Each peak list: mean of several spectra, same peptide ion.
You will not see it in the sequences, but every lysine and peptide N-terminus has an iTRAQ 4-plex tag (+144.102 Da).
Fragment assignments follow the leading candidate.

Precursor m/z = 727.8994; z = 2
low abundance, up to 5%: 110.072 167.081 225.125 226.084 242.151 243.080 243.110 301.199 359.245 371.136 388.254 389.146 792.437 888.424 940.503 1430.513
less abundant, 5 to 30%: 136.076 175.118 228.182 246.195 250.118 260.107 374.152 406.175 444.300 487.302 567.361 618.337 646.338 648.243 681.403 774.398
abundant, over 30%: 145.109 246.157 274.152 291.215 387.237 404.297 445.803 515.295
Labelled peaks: [(136.076, "immonium Y"), (145.109, "whole tag"), (242.151, "internal IQ"), (243.110, "internal QN"), (246.157, "a1"), (260.107, "internal QM"), (274.152, "b1"), (291.215, "y1"), (359.245, "a2"), (374.152, "internal MQN"), (387.237, "b2"), (404.297, "y2"), (406.175, "internal QNY"), (487.302, "a3"), (515.295, "b3"), (567.361, "y3"), (618.337, "a4"), (646.338, "b4"), (681.403, "y4"), (774.398, "b5"), (792.437, "y5-NH3"), (888.424, "b6"), (940.503, "y6")]
Top hit: EIQMQNYLK (very strong)
Calculated monoisotopic mass: 1453.7843 Da
Source protein: Protein MET1, chloroplastic (MET1, Q94BS2)
Location: 201-209
Organism: Arabidopsis thaliana
Order not fixed by the main ion series: none

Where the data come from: Species sampled: Arabidopsis thaliana. How were the ions fragmented? By HCD.